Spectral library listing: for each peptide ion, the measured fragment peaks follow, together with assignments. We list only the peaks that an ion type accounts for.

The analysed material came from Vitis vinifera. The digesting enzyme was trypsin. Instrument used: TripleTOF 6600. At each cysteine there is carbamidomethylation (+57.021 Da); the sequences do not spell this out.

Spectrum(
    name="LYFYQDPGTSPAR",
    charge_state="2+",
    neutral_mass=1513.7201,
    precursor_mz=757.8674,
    masses=[120.081,136.073,175.115,249.160,277.153,283.146,311.136,343.212,430.237,588.298,685.362,800.381,830.343,928.457,1091.530,1092.516,1238.589],
    heights=[60,521,112,164,581,164,164,60,69,60,999,112,60,215,215,112,215],
    annotation=["imm. F","imm. Y","y1","a2","b2","internal YF-CO","internal YF","y3","y4","y6","y7","y8","b6","y9","y10","y10 isotope","y11"]
)
Chance of being right: 99%

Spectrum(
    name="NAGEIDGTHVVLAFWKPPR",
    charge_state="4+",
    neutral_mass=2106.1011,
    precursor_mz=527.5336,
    masses=[110.070,120.080,158.092,159.092,169.059,175.116,226.079,258.110,352.205,369.226,415.737,480.293,497.324,499.300,503.303,541.626,557.335,579.314,606.870,622.330,641.349,641.692,725.935,811.929,830.462,901.514,1113.668],
    heights=[47,419,764,218,87,87,87,127,47,999,47,47,168,87,127,87,47,168,87,47,168,305,47,87,87,47,208],
    annotation=["imm. H","imm. F","a2","imm. W","b2-NH3","y1","b3-NH3","internal AGE","y3-NH3","y3","y6^2","y4-NH3","y4","y8-NH3^2","y13^3","y14^3","y9^2","y15^3","y10^2","y16^3","y17^3","y17^3 isotope","y12^2","y14^2","y6","y7","y9"]
)
Chance of being right: 99%

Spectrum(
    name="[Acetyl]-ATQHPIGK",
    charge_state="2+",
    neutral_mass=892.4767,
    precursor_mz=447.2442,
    masses=[101.070,110.071,114.056,129.105,130.087,147.114,187.109,197.095,204.133,235.119,317.218,325.147,343.149,381.721,390.721,396.264,414.272,438.237,438.730,452.224,480.223,551.337,577.269,662.353,679.389,690.370,691.383,747.381,780.431],
    heights=[65,277,125,365,252,517,125,125,999,125,292,125,65,65,702,65,934,452,95,125,467,577,152,185,242,217,95,125,217],
    annotation=["imm. Q","imm. H","b1","y1-H2O","y1-NH3","y1","a2","b2-H2O","y2","internal HP","y3","b3-H2O","b3","y7-H2O^2","y7^2","y4-H2O","y4","precursor-H2O^2","precursor-NH3^2","a4","b4","y5","b5","y6-NH3","y6","b6","b6 isotope","b7","y7"]
)
Chance of being right: 99%